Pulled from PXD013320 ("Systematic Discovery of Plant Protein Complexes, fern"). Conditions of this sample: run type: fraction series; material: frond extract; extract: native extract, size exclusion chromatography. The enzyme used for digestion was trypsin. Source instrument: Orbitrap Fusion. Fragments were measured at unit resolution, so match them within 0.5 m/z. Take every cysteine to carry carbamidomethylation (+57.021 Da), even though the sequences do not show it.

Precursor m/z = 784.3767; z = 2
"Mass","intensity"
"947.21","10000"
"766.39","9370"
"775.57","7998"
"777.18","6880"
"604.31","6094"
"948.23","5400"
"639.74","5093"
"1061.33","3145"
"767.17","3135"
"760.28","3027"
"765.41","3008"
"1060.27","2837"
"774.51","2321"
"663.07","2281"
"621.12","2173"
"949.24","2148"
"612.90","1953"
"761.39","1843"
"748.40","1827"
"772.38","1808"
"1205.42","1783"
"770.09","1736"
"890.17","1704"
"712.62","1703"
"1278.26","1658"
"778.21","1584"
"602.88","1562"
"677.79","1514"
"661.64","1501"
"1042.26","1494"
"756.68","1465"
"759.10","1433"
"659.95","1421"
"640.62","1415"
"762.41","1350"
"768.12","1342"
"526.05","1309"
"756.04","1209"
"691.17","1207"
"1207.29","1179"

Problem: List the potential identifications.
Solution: GSTDFLGINHYSTR
Confidence in the match: 99%

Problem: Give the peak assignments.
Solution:
m/z 526.05: y4
m/z 604.31: y10^2
m/z 621.12: b6
m/z 661.64: y11^2
m/z 663.07: y5
m/z 759.10: y6-18
m/z 775.57: parent-18^2
m/z 777.18: y6
m/z 778.21: y6 iso1
m/z 890.17: y7
m/z 947.21: y8
m/z 948.23: y8 iso1
m/z 1042.26: b10
m/z 1060.27: y9
m/z 1205.42: b11
m/z 1207.29: y10

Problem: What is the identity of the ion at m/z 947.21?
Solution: Ion: y8. m/z: 947.21. Corresponds to the last 8 residues (GINHYSTR), charge 1+.

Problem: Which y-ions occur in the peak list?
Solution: y4, y5, y6, y7, y8, y9, y10 and y11.